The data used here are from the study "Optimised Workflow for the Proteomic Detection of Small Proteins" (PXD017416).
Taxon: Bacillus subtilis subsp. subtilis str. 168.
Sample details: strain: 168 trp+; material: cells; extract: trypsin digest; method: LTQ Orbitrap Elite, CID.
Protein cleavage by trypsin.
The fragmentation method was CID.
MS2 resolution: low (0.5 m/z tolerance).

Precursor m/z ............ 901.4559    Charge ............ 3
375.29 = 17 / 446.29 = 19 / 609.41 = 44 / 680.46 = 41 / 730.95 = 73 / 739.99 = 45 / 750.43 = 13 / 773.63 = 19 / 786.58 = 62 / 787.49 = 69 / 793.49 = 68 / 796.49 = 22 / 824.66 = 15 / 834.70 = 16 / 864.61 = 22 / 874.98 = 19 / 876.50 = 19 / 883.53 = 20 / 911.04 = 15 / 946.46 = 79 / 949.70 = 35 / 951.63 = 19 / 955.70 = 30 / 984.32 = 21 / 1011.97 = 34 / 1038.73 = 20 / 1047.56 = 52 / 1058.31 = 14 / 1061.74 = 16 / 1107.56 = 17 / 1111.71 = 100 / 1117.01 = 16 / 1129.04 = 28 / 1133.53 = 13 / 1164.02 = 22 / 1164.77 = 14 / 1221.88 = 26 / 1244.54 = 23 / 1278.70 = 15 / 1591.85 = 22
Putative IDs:
- [+26.0157]-ILIFGHQNPDTDTIC[+57.0215]SAIAYADLK (confidence 0.45)
- other (confidence 0.55)
Peak identities: 375.29 y3, 446.29 y4, 609.41 y5, 680.46 y6, 793.49 y7, 864.61 y8, 951.63 y9, 1111.71 y10, 949.70 b8, 739.99 b13^2, 1591.85 b14, 796.49 b14^2, 876.50 b15^2, 955.70 b17^2, 1011.97 b18^2, 1047.56 b19^2, 1129.04 b20^2, 1278.70 b23^2, 1058.31 y19-H2O^2, 787.49 b14-H2O^2, 911.04 b16-H2O^2, 946.46 b17-H2O^2, 1038.73 b19-H2O^2, 730.95 y20^3 or b13-H2O^2